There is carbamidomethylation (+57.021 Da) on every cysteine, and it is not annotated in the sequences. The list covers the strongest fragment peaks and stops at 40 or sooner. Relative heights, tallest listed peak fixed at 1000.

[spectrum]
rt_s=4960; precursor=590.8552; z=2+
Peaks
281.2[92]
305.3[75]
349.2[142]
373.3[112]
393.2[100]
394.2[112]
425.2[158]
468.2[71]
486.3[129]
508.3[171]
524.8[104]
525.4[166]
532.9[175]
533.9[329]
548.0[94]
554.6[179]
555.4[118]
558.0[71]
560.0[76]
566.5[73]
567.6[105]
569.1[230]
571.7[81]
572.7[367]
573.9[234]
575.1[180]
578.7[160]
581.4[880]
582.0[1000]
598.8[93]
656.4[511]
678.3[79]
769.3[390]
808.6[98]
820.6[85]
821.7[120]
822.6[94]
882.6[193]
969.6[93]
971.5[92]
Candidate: NPSLLGILYGK[+6.0201] (confidence 99%)
PTMs: a heavy SILAC label on K11
Formula: C49[13C]6H91N13O15
Explained intensity: 48%
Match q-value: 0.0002
Source protein: 1-acyl-sn-glycerol-3-phosphate acyltransferase gamma (Agpat3, Q9D517)
Species: Mus musculus
Stretches of unproven order: G6-I7, G10-K11
Interpreted peaks: 281.2 -> b3-H2O; 373.3 -> y3; 394.2 -> b4-H2O; 468.2 -> y4-H2O; 486.3 -> y4; 508.3 -> b5-NH3; 525.4 -> b5; 533.9 -> y10²⁺; 582.0 -> p-H2O²⁺; 656.4 -> y6; 678.3 -> b7-NH3; 769.3 -> y7; 808.6 -> b8; 882.6 -> y8; 969.6 -> y9; 971.5 -> b9

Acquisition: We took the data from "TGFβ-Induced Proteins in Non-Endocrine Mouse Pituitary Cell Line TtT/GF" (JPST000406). The sample derives from Mus musculus. Sample conditions: strain: TtT/GF; material: cultured cells; silac mix: vehicle (light) and SB431542 TGFβ receptor I inhibitor (heavy); fraction: fraction 17. The protease here was trypsin. Recorded on LTQ Orbitrap. Fragment tolerance: 0.5 m/z.